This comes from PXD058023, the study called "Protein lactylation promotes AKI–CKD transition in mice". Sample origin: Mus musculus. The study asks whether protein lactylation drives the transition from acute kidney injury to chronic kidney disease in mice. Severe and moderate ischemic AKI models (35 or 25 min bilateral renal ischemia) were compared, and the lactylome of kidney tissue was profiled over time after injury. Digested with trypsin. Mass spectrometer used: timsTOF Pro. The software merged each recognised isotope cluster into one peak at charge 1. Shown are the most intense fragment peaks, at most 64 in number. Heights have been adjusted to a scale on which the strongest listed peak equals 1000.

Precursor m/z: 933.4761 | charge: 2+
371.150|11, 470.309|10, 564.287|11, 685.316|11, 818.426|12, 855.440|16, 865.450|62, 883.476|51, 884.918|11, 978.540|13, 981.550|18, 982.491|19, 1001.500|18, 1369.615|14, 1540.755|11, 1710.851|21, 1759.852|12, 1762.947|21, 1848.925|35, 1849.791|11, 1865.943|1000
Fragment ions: 564.287 = y4, 865.450 = y6, 978.540 = y7, 1369.615 = y10, 685.316 = y10(2+), 855.440 = y14(2+), 1001.500 = b10, 1865.943 = parent
Best match: VGGIGIDM(+15.99)EISK(+86.04)NFQR
Reliability: low